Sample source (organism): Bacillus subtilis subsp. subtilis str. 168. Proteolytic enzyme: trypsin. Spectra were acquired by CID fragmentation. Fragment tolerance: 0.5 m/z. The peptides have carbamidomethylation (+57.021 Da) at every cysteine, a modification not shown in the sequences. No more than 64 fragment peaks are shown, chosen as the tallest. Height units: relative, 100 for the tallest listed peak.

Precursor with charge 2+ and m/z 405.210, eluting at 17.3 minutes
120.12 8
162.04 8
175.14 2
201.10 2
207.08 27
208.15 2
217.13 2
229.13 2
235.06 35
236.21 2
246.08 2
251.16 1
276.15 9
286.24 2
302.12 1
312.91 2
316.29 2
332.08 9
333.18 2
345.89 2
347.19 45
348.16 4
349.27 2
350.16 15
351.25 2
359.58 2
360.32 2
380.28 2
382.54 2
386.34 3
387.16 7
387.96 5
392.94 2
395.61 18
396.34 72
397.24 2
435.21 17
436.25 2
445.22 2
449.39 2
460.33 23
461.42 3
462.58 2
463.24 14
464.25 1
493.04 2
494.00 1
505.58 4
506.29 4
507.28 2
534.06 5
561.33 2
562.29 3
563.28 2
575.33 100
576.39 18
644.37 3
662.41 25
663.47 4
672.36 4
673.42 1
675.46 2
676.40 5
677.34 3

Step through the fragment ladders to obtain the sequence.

The neutral mass is 808.405 Da for the 2+ precursor at m/z 405.210.

The y series goes from the C-terminus, and its starting value is water plus a proton (19.018):
y2 276.15: +257.13 = a gap that fits A + W, or C(+57.02) + P, or E + K/Q, or R + T (order open)
y3 347.19: +71.04 = A
y4 460.33: +113.14 = L/I
y5 575.33: +115.00 = D
y6 662.41: +87.08 = S
Subtracting the last y ion from MH+: 147.00 = F

b series (read from the N-terminus; start 1.007, a proton):
b2 235.06: +234.05 = a gap that fits A + Y, or F + S, or H + P, or M(+15.99) + S (order open)
b3 350.16: +115.10 = D
b4 463.24: +113.08 = L/I
Remainder from the last b ion to MH+ minus water: 328.16 = a stretch that the mass alone does not identify

That gives FSDLA[257.13 Da]; these steps do not settle the rest. L is written for L/I.

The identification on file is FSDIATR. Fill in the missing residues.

- TR: calculated 257.149, observed 257.13
The peptide's calculated mass is 808.408 Da.

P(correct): 99%
Annotation: 207.08 a2 | 235.06 b2 | 276.15 y2 | 332.08 b3-H2O | 347.19 y3 | 350.16 b3 | 351.25 b3 M+1 | 396.34 prec-H2O^2 | 435.21 a4 | 460.33 y4 | 461.42 y4 M+1 | 463.24 b4 | 464.25 b4 M+1 | 506.29 a5 | 575.33 y5 | 576.39 y5 M+1 | 644.37 y6-H2O | 662.41 y6 | 663.47 y6 M+1